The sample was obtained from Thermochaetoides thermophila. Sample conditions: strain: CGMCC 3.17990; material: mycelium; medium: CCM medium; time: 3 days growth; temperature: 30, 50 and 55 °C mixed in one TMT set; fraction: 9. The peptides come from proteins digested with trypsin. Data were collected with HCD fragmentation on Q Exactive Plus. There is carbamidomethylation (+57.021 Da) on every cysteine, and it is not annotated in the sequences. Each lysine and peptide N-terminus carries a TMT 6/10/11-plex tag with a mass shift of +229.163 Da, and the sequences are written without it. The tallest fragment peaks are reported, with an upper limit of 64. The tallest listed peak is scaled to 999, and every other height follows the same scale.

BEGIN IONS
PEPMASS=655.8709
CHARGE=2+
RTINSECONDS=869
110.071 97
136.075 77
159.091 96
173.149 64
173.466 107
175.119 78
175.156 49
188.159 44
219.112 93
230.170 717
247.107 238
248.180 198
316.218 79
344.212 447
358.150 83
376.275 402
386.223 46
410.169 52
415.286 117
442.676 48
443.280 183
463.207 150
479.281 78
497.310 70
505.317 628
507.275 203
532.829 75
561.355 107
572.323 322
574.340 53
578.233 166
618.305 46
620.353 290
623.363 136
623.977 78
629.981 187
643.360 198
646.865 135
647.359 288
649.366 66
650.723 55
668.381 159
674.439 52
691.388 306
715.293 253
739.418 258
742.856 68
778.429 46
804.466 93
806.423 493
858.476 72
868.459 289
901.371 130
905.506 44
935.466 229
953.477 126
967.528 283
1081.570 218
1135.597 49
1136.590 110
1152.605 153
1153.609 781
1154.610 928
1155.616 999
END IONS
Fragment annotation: 376.275 [y1 +K]; 505.317 [y2 +E]; 668.381 [y3 +Y]; 739.418 [y4 +A]; 868.459 [y5 +E]; 967.528 [y6 +V]; 344.212 [b1 +N]; 443.280 [b2 +V]; 572.323 [b3 +E]; 643.360 [b4 +A]; 806.423 [b5 +Y]; 935.466 [b6 +E]; 316.218 [a1]; 415.286 [a2]; 778.429 [a5]; 646.865 [prec-H2O^2]; 647.359 [prec-NH3^2]; 136.075 [immonium Y]; 230.170 [tag ion]
Candidate sequences:
1. NVEAYEK 99%
Modifications: only the fixed ones; Molecular formula: C53[13C]8H97N11[15N]2O18; Calculated mass: 1309.7284 Da; Error: -0.8 ppm; From protein: Structural maintenance of chromosomes protein (CTHT_0066330, G0SGH3); Residues: 295-301; Taxon: Chaetomium thermophilum